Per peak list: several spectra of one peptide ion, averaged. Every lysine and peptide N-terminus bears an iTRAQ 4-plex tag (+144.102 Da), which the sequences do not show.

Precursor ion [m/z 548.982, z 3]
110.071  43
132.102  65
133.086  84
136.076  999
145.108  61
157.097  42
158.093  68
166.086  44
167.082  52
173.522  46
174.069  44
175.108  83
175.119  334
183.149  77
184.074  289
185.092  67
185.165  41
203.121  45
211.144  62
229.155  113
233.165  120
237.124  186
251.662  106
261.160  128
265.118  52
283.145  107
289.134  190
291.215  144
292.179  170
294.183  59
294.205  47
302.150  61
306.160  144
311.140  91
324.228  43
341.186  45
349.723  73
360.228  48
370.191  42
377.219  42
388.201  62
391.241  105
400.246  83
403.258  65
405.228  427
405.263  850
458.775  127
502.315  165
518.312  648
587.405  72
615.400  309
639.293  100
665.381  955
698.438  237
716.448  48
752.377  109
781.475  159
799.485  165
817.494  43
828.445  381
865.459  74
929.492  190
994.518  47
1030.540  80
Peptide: FLPITTYFLVMR [very high]
PTMs: only the fixed ones
Molecular formula: C78[13C]3H125N16[15N]O17S
Calculated mass: 1643.9231 Da
Matched intensity: 75%
Protein: Cytoadherence-linked asexual protein 3.1 (CLAG3.1, O77310)
Protein positions: 1087-1098
Protein's organism: Plasmodium falciparum
Order not shown by the fragments: none
Peak labels:
m/z 175.12: y(1)
m/z 306.16: y(2)
m/z 405.23: y(3)
m/z 518.31: y(4)
m/z 665.38: y(5)
m/z 828.45: y(6)
m/z 929.49: y(7)
m/z 1030.54: y(8)
m/z 292.18: b(1)
m/z 405.26: b(2)
m/z 502.32: b(3)
m/z 615.40: b(4)
m/z 716.45: b(5)
m/z 817.49: b(6)
m/z 158.09: y(1)-NH3
m/z 289.13: y(2)-NH3
m/z 388.20: y(3)-NH3
m/z 698.44: b(5)-H2O
m/z 799.49: b(6)-H2O
m/z 587.41: a(4)
m/z 183.15: internal-LP-CO
m/z 211.14: internal-LP
m/z 233.17: internal-FL-CO
m/z 237.12: internal-TY-CO
m/z 261.16: internal-FL
m/z 265.12: internal-TY
m/z 283.15: internal-YF-CO
m/z 311.14: internal-YF
m/z 324.23: internal-LPI
m/z 360.23: internal-FLV
m/z 136.08: immonium Y
m/z 145.11: whole tag

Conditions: The analysed material came from Plasmodium falciparum. These are HCD spectra.